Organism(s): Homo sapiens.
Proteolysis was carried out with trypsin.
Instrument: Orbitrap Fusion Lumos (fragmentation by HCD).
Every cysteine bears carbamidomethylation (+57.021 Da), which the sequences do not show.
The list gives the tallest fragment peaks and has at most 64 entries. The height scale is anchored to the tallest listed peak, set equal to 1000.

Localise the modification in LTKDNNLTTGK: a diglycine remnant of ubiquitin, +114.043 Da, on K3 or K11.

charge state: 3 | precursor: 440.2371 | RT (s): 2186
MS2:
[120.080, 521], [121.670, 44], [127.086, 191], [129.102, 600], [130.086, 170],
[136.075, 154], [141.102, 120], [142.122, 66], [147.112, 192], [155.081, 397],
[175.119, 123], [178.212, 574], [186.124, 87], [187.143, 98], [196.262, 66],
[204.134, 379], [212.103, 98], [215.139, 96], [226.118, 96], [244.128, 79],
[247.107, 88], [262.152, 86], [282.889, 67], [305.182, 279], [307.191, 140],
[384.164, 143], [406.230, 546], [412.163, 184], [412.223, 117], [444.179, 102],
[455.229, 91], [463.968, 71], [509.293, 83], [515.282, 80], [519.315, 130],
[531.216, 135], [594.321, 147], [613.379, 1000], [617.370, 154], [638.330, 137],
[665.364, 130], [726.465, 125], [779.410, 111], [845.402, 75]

The site that agrees with y2 at 204.134, y3 at 305.182 and y4 at 406.230 is K3 and not K11. The residue carrying it is K3: LTK[+114.0429]DNNLTTGK.

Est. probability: 99%
Fragment assignments: 129.102 [y1-H2O], 130.086 [y1-NH3], 147.112 [y1], 186.124 [y2-H2O], 187.143 [a2], 204.134 [y2], 215.139 [b2], 305.182 [y3], 406.230 [y4], 519.315 [y5], 845.402 [y8-NH3]